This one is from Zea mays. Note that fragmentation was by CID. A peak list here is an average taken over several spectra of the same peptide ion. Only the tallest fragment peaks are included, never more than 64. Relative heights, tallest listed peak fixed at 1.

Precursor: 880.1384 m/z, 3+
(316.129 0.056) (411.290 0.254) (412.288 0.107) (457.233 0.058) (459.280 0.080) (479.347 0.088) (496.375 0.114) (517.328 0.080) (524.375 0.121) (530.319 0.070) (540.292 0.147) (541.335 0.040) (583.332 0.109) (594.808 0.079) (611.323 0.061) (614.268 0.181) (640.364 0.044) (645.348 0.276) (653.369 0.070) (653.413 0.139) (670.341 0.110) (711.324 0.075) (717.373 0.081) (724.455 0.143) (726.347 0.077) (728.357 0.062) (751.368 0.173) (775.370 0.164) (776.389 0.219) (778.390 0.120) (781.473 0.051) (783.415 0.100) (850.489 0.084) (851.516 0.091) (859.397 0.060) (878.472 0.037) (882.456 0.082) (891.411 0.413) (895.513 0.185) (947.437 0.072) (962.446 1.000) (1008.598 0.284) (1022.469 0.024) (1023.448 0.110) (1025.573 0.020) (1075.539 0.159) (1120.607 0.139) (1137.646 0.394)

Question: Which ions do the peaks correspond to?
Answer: 962.45 is y9 | 891.41 is y8 | 1137.65 is b11 | 1008.60 is b10 | 645.35 is y6 | 411.29 is b4 | 776.39 is y7 | 895.51 is b9 | 751.37 is y14 2+ | 1075.54 is y10 | 540.29 is internal PSELI | 724.46 is b7 | 653.41 is b6 | 1120.61 is b11-NH3 | 524.38 is b5 | 496.38 is a5 | 412.29 is b4 iso1 | 459.28 is y4 | 594.81 is y11 2+ | 530.32 is y5 | 611.32 is internal PSELIA | 781.47 is b8 | 878.47 is b9-NH3

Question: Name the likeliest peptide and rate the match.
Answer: ILALIEAGNIEPSELIADMDAQIAK (firm, 99%)

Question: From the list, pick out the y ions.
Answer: y4, y5, y6, y7, y8, y9, y10, y11 and y14.

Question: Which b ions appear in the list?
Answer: b4, b5, b6, b7, b8, b9, b10 and b11.